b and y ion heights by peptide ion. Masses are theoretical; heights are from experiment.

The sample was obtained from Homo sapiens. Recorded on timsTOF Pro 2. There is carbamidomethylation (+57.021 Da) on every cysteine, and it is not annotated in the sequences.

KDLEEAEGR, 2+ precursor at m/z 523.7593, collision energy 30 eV
244.129 ... 100 b2
357.213 ... 33 b3
361.183 ... 50 y3
561.263 ... 38 y5
615.298 ... 37 b5
690.305 ... 32 y6
803.389 ... 44 y7
815.378 ... 30 b7
918.416 ... 49 y8

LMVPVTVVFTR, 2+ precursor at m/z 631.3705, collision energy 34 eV
245.132 ... 28 b2
344.200 ... 30 b3
423.235 ... 34 y3
522.303 ... 24 y4
540.321 ... 31 b5
621.372 ... 34 y5
722.420 ... 100 y6
821.488 ... 30 y7
918.541 ... 77 y8
1017.609 ... 26 y9
1148.650 ... 24 y10

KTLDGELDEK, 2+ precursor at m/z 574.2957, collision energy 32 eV
230.150 ... 100 b2
276.155 ... 55 y2
391.182 ... 14 y3
458.261 ... 83 b4
504.266 ... 80 y4
644.325 ... 37 b6
690.330 ... 67 y6
757.409 ... 88 b7
805.357 ... 50 y7
872.436 ... 85 b8
918.441 ... 80 y8
1001.479 ... 59 b9
1019.489 ... 45 y9

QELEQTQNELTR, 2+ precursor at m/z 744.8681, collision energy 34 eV
389.251 ... 79 y3
632.336 ... 39 y5
760.395 ... 55 y6
989.501 ... 52 y8
1118.544 ... 100 y9

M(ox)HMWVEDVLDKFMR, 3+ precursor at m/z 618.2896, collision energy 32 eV
285.102 ... 49 b2
348.679 ... 96 y5^2
405.221 ... 84 y6^2
453.228 ... 29 y3
454.755 ... 100 y7^2
576.790 ... 67 y9^2
581.323 ... 52 y4
602.221 ... 43 b4
696.350 ... 74 y5
701.290 ... 37 b5
719.363 ... 83 y11^2
784.884 ... 57 y12^2
809.434 ... 45 y6
908.502 ... 90 y7
945.359 ... 40 b7
1044.428 ... 56 b8
1157.512 ... 27 b9

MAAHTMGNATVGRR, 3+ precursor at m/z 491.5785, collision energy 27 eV
388.242 ... 22 y3
407.670 ... 42 b8^2
415.733 ... 35 y8^2
481.253 ... 30 y9^2
512.229 ... 43 b5
531.777 ... 100 y10^2
600.307 ... 33 y11^2
635.825 ... 64 y12^2
649.808 ... 17 b13^2
671.344 ... 32 y13^2
700.291 ... 13 b7
814.333 ... 15 b8

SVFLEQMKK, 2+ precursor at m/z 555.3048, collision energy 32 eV
334.176 ... 41 b3
406.248 ... 12 y3
663.349 ... 39 y5
776.433 ... 100 y6
835.402 ... 32 b7
923.502 ... 63 y7

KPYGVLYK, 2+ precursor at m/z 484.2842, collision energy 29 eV
310.176 ... 48 y2
389.218 ... 65 b3
423.260 ... 93 y3
522.329 ... 100 y4
545.308 ... 51 b5
579.350 ... 53 y5
658.392 ... 56 b6
742.413 ... 80 y6
821.456 ... 55 b7
839.466 ... 87 y7

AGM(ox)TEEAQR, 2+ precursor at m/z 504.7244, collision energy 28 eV
276.101 ... 91 b3
374.215 ... 100 y3
503.257 ... 96 y4
632.300 ... 45 y5
733.348 ... 50 y6

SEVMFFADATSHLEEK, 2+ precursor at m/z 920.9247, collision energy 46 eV
217.082 ... 73 b2
316.150 ... 47 b3
405.198 ... 30 y3
447.191 ... 43 b4
518.282 ... 57 y4
594.259 ... 54 b5
655.341 ... 100 y5
741.328 ... 83 b6
742.373 ... 59 y6
843.421 ... 67 y7
914.458 ... 71 y8
927.392 ... 44 b8
1029.485 ... 43 y9
1100.522 ... 68 y10
1247.590 ... 74 y11
1323.567 ... 35 b12
1394.659 ... 47 y12
1525.699 ... 82 y13

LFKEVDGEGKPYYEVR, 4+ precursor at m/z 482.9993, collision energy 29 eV
274.187 ... 36 y2
403.230 ... 60 y3
413.708 ... 92 y6^2
477.756 ... 100 y7^2
518.297 ... 80 b4
566.293 ... 75 y4
656.812 ... 78 y11^2
706.346 ... 53 y12^2
729.357 ... 94 y5
770.868 ... 47 y13^2
789.414 ... 48 b7
826.409 ... 47 y6
828.401 ... 26 b14^2
954.504 ... 45 y7
1011.526 ... 82 y8
1140.568 ... 36 y9
1312.617 ... 60 y11

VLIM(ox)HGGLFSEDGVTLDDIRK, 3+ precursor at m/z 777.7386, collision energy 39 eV
416.298 ... 93 y3
480.280 ... 74 y8^2
508.790 ... 62 y9^2
531.325 ... 78 y4
610.338 ... 29 b5
630.825 ... 41 y11^2
646.352 ... 44 y5
658.321 ... 55 b12^2
674.341 ... 59 y12^2
686.832 ... 61 b13^2
724.381 ... 5 b7
759.436 ... 87 y6
832.928 ... 100 y15^2
837.465 ... 30 b8
860.484 ... 30 y7
861.439 ... 50 y16^2
984.534 ... 55 b9
1003.486 ... 54 y18^2
1016.573 ... 52 y9
1071.566 ... 25 b10
1131.600 ... 39 y10
1200.608 ... 15 b11
1260.643 ... 11 y11
1315.635 ... 32 b12
1347.675 ... 29 y12
1471.725 ... 12 b14